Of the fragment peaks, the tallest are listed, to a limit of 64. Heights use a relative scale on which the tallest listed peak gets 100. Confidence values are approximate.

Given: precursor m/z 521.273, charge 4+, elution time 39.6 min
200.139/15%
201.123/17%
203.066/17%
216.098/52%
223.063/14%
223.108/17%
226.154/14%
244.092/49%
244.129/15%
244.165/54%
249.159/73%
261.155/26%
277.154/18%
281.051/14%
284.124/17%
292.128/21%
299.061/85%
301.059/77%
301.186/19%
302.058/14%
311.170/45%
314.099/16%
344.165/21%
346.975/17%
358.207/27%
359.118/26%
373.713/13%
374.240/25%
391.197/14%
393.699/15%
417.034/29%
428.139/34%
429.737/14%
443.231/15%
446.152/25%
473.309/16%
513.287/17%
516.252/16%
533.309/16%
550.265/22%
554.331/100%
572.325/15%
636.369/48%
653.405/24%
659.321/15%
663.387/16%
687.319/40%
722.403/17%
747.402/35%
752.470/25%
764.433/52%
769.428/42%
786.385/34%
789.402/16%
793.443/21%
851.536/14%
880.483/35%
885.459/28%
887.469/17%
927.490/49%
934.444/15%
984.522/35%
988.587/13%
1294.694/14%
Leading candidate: (+57.02)-GEDSVPDTVHHVVVPVNPK, 65% or GE(+57.02)DSVPDTVHHVVVPVNPK, 20%
Source protein: ATP-dependent RNA helicase DDX1 (DDX1, Q92499)
Residues: 433-451
Species: Homo sapiens
Neutral mass: 2081.063 Da
Peak assignments under the best match: 554.331 y5, 244.165 y2, 216.098 a2, 244.092 b2, 636.369 y6-NH3, 311.170 internal PVN, 769.428 y14++, 687.319 internal PDTVHH, 984.522 y18++, 428.139 b4-H2O, 358.207 y3, 359.118 b3, 752.470 y7, 446.152 b4, 653.405 y6, 550.265 internal PDTVH, 513.287 y14+++, 663.387 y12++, 226.154 y2-H2O, 851.536 y8, 988.587 y9

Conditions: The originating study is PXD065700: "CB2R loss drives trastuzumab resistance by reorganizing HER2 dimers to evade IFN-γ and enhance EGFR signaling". The sample was prepared from Homo sapiens. Conditions of this sample: strain: HEK293T; material: cells; genotype: wild type. Digestion enzyme: trypsin. Acquisition details: instrument Q Exactive, fragmentation HCD.